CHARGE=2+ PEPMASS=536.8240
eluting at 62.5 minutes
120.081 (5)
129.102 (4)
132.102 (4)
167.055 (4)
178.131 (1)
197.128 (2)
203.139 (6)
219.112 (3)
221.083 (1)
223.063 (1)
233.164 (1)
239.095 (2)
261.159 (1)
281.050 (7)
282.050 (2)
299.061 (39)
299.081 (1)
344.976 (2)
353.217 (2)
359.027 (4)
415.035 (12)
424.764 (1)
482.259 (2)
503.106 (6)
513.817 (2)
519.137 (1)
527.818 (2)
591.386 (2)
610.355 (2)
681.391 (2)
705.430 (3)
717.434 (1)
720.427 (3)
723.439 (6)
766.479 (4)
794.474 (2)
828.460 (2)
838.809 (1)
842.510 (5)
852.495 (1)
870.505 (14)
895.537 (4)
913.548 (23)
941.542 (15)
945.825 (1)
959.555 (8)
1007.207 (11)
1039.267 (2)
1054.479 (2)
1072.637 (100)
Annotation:
mz,ion
132.102,y1
203.139,y2
591.386,y5
720.427,y6
424.764,y7^2
353.217,b3
482.259,b4
610.355,b5
723.439,b6
870.505,b7
941.542,b8
705.430,b6-18
852.495,b7-18
197.128,a2
842.510,a7
913.548,a8
527.818,precursor-18^2
1072.637,precursor
120.081,Imm-F
Putative peptide: (pyro)-QLKEKIFAI (prob. 99%)
Mods: cyclisation to pyroglutamate on the N-terminus
Elemental formula: C52H85N11O13
Monoisotopic mass: 1071.6328 Da
Bonds covered: 7 of 8
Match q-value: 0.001
Protein match: Integrin alpha-X (ITGAX, P20702)
Residues: 328-336
Protein's organism: Homo sapiens
Neutral mass: 1071.633 Da
Order not shown by the fragments: Q1-L2

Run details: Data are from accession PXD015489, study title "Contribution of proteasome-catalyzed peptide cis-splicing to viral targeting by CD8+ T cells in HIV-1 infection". The sample material stems from Homo sapiens. Sample conditions: strain: C8166; material: T cell line cells; treatment: HIV-1 IIIB infection; extract: HLA class I-bound peptides (W6/32 immunoprecipitation). Protease: none. Measurements were performed with Orbitrap Fusion Lumos as the instrument.